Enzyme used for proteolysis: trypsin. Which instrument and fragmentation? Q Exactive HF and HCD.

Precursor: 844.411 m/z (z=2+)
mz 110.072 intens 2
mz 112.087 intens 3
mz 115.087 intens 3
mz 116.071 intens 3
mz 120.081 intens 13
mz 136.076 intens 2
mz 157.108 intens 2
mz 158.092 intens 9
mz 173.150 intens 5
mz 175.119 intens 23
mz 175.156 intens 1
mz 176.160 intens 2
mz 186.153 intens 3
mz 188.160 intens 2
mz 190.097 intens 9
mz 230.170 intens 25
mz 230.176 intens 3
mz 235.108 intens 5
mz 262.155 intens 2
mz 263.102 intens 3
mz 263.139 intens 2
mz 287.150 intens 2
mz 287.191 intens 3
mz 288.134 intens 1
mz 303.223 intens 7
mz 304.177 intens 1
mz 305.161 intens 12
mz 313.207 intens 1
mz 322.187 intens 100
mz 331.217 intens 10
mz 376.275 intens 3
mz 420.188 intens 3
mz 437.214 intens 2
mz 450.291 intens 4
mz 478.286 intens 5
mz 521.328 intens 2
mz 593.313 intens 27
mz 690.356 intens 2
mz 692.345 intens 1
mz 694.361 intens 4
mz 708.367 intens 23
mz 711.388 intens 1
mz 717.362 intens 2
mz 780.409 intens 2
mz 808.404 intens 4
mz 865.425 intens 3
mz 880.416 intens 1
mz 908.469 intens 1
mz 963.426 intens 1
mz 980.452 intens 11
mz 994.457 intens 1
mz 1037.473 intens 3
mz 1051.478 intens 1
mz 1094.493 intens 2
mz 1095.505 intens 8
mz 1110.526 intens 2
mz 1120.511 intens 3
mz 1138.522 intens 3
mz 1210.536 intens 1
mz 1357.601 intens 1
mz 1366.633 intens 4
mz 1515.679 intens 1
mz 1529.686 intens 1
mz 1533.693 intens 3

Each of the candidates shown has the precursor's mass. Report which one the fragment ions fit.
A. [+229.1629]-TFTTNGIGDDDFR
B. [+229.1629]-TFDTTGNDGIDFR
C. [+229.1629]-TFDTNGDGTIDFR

C: [+229.1629]-TFDTNGDGTIDFR.

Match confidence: 99%
Peak identities: 175.119 y1, 322.187 y2, 437.214 y3, 708.367 y6, 880.416 y8, 994.457 y9, 1095.505 y10, 1210.536 y11, 1357.601 y12, 331.217 b1, 478.286 b2, 593.313 b3, 694.361 b4, 808.404 b5, 865.425 b6, 980.452 b7, 1037.473 b8, 1138.522 b9, 1366.633 b11, 157.108 y1-H2O, 158.092 y1-NH3, 304.177 y2-H2O, 305.161 y2-NH3, 420.188 y3-NH3, 690.356 y6-H2O, 963.426 b7-NH3, 1120.511 b9-H2O, 303.223 a1, 450.291 a2, 780.409 a5, 1110.526 a9, 235.108 int. FD-CO, 263.102 int. FD, 112.087 immonium R-NH3, 120.081 immonium F, 230.170 cleaved tag